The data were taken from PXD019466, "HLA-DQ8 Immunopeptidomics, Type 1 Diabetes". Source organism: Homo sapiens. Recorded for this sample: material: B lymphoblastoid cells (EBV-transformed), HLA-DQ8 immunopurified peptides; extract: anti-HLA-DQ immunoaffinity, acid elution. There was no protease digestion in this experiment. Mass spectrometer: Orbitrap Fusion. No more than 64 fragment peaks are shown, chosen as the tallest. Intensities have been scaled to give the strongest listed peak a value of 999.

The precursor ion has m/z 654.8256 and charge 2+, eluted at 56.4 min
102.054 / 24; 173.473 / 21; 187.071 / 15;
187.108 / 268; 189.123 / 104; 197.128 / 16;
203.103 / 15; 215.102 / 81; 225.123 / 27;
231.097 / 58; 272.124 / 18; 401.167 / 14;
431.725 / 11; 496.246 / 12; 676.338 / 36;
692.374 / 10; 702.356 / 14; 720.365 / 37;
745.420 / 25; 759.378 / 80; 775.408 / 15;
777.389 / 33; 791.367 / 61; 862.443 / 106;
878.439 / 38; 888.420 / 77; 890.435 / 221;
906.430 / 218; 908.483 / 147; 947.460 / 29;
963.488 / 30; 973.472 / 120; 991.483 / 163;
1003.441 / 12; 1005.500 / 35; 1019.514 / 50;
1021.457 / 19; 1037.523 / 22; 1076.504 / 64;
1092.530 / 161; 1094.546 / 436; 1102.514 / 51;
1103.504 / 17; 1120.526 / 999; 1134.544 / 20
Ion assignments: 189.123 (y2 +LG), 745.420 (y7), 908.483 (y8 +Y), 1037.523 (y9 +E), 1094.546 (y10 +G), 215.102 (b2 +DV), 272.124 (b3 +G), 401.167 (b4 +E), 791.367 (b7 +YRA), 890.435 (b8 +V), 991.483 (b9 +T), 496.246 (b9++), 1120.526 (b10 +E), 1019.514 (y9-H2O), 973.472 (b9-H2O), 1102.514 (b10-H2O), 1103.504 (b10-NH3), 187.108 (a2), 862.443 (a8), 963.488 (a9), 1092.530 (a10), 187.071 (internal GE), 203.103 (internal TE-CO), 231.097 (internal TE), 102.054 (imm(E))
First choice: DVGEYRAVTELG
Posterior probability: 99%
Alternatives: none in contention
Elemental formula: C56H89N15O21 | Calculated monoisotopic mass: 1307.6357 Da | Error: +0.7 ppm | Cleavages seen: 8 of 11 | Observed mass: 1307.637 Da